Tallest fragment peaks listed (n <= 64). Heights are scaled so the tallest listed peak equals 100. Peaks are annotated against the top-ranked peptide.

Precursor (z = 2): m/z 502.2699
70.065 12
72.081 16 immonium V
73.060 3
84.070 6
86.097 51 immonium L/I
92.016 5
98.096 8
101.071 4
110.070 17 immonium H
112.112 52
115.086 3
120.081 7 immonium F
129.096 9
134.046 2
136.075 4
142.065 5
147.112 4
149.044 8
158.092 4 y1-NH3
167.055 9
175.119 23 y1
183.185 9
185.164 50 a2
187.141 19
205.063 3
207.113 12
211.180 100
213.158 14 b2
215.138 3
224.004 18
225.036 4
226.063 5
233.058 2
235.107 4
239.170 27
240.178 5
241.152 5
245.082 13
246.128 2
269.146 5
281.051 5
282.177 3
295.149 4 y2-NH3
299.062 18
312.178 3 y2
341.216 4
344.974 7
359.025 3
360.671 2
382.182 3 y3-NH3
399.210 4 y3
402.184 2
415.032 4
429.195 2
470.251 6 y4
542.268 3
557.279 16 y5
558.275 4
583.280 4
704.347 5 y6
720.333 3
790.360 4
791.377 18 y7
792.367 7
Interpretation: LVSFSASHR
Probability: 0.99
Modified residues: none; Molecular formula: C44H70N14O13; Monoisotopic mass: 1002.5247 Da; Mass error: +0.6 ppm; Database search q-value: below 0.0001; Source protein: 6-pyruvoyl tetrahydrobiopterin synthase (Pts, Q9R1Z7); Residues: 16-24; Organism: Mus musculus; Observed mass: 1002.525 Da; Order taken from the database: L1-V2

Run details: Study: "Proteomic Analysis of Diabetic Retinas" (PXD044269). This sample is of Mus musculus origin. Sample details: strain: C57BL/6J; material: retina; extract: global proteome (no glycan enrichment). Enzyme used for proteolysis: trypsin. Measurements were performed with LTQ Orbitrap Velos as the instrument.